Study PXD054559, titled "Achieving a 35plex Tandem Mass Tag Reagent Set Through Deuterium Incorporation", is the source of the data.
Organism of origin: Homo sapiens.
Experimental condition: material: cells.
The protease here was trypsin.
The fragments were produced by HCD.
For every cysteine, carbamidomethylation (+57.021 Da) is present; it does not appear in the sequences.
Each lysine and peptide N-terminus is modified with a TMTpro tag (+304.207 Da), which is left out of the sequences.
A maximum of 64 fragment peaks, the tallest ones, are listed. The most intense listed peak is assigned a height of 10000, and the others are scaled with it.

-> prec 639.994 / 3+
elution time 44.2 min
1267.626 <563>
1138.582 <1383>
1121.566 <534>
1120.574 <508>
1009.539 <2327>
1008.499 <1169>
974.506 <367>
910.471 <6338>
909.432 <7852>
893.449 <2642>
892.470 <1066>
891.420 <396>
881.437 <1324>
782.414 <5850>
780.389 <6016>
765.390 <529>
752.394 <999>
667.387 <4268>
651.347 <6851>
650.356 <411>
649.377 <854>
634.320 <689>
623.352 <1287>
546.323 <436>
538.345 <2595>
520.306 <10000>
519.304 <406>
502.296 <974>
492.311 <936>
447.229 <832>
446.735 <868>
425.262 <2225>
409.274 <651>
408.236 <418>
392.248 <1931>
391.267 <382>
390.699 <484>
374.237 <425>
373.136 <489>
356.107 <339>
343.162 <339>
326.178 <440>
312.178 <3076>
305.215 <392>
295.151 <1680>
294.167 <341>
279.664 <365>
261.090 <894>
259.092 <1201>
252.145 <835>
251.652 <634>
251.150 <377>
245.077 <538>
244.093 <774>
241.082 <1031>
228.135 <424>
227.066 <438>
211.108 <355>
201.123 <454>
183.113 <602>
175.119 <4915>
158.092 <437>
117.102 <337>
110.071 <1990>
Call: SQMEEVQDELIHR
P(correct): 99%
Chemical formula: C74[13C]7H133N21[15N]2O28S
Share of listed intensity explained: 93%
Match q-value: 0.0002
Organism: Homo sapiens
Fragment annotation: b(2) at 520.306, b(5) at 909.432, b(3) at 651.347, y(7) at 910.471, b(4) at 780.389, y(6) at 782.414, y(1) at 175.119, y(5) at 667.387, y(2) at 312.178, y(7)-NH3 at 893.449, y(4) at 538.345, y(8) at 1009.539, y(3) at 425.262, imm H at 110.071, b(1) at 392.248, y(2)-NH3 at 295.151, y(9) at 1138.582, a(5) at 881.437, a(3) at 623.352, int. EE at 259.092, b(6) at 1008.499, y(7)-H2O at 892.470, int. EE-H2O at 241.082, a(4) at 752.394, b(2)-H2O at 502.296, a(2) at 492.311, int. ME at 261.090, y(7)-H2O++ at 446.735, y(5)-H2O at 649.377, y(7)-NH3++ at 447.229, int. QD at 244.093, y(10)++ at 634.320, y(10) at 1267.626, int. DE at 245.077, y(9)-NH3 at 1121.566, y(6)-NH3 at 765.390, y(9)-H2O at 1120.574, int. QDE at 373.136, int. DE-H2O at 227.066, y(1)-NH3 at 158.092, int. VQ at 228.135, y(3)-NH3 at 408.236, y(5)-NH3 at 650.356, b(5)-H2O at 891.420, whole tag at 305.215, int. IH at 251.150, y(2)-H2O at 294.167, int. VQD at 343.162